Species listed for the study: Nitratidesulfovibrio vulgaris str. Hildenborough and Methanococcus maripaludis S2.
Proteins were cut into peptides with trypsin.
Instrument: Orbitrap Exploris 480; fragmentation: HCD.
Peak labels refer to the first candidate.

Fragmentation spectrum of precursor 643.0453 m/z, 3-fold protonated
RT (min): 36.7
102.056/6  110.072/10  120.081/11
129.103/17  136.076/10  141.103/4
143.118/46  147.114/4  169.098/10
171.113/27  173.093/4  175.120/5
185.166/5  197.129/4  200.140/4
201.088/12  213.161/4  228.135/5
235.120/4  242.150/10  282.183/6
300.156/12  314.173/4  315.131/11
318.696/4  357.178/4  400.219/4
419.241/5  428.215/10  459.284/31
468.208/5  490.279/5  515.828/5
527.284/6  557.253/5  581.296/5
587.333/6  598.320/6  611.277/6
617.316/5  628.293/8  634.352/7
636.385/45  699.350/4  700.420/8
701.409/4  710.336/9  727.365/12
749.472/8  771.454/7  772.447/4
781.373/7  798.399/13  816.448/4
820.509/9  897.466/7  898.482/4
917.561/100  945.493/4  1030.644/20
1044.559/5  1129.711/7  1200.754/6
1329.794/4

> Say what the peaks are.
147.114 is y1 +K; 636.385 is y6; 318.696 is y6++; 749.472 is y7 +L; 820.509 is y8 +A; 917.561 is y9 +P; 459.284 is y9++; 1030.644 is y10 +L; 515.828 is y10++; 1129.711 is y11 +V; 1200.754 is y12 +A; 1329.794 is y13 +E; 171.113 is b2 +AV; 242.150 is b3 +A; 598.320 is b6 +ENL; 727.365 is b7 +E; 798.399 is b8 +A; 897.466 is b9 +V; 129.103 is y1-H2O; 200.140 is y2-H2O; 468.208 is b5-NH3; 581.296 is b6-NH3; 710.336 is b7-NH3; 781.373 is b8-NH3; 143.118 is a2; 141.103 is internal-PA-CO; 169.098 is internal-PA; 173.093 is internal-AE-CO; 185.166 is internal-VL-CO; 201.088 is internal-AE; 213.161 is internal-VL; 228.135 is internal-NL; 235.120 is internal-PH; 282.183 is internal-LPA; 300.156 is internal-VAE; 314.173 is internal-LEA; 315.131 is internal-AEN; 357.178 is internal-ENL; 419.241 is internal-ALPH; 428.215 is internal-AENL; 490.279 is internal-PHALA; 587.333 is internal-PALPHA; 102.056 is E immonium; 110.072 is H immonium

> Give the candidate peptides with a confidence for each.
AVAENLEAVLPALPHALAK - 0.99

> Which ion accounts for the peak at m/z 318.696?
Identity of m/z 318.696: y6++ - the last 6 residues (PHALAK), charge 2+.

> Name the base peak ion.
m/z 917.561 represents y9, namely the last 9 residues (PALPHALAK), charge 1+.

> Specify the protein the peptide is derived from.
Molybdopterin adenylyltransferase (DVU_0971, Q72DF8, Nitratidesulfovibrio vulgaris), residues 139 to 157.

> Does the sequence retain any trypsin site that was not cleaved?
Zero.